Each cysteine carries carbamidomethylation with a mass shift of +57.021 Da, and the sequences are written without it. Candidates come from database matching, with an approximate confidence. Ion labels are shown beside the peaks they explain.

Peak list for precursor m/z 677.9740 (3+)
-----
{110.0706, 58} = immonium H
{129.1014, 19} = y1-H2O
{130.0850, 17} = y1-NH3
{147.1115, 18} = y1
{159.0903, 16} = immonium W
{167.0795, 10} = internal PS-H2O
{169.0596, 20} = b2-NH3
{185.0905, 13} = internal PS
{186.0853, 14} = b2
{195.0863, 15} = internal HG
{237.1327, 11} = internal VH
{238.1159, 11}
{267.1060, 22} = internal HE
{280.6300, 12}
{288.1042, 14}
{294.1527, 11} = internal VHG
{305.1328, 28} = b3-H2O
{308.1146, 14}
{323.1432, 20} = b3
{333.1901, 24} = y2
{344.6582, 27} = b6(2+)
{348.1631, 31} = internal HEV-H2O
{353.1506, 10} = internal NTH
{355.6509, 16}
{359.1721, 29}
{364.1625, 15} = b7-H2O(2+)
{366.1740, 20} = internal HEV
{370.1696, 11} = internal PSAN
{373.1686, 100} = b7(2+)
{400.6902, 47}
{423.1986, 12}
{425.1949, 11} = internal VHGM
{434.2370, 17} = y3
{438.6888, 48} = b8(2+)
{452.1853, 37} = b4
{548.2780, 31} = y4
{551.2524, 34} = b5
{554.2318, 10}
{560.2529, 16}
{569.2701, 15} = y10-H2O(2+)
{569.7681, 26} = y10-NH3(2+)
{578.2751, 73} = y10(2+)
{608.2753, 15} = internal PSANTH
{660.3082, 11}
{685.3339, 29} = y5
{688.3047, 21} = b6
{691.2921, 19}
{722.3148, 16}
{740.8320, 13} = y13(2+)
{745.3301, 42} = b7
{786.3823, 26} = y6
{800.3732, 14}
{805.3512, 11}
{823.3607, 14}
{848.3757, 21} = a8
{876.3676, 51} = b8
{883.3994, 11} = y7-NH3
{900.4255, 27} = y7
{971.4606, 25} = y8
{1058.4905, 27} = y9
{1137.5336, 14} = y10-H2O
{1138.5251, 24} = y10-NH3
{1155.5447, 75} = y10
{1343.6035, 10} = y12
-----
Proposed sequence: GQHEVHGMPSANTHNTWK picked at isotope +1
Assignment confidence: good
Elemental formula: C86H127N29O27S
Bond coverage: 16 of 17
Protein match: Stromal cell-derived factor 2-like protein 1 (SDF2L1, Q9HCN8)
Position in protein: 184-201

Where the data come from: Sample: Homo sapiens. Protein digestion was performed with trypsin. Ion dissociation was performed by HCD.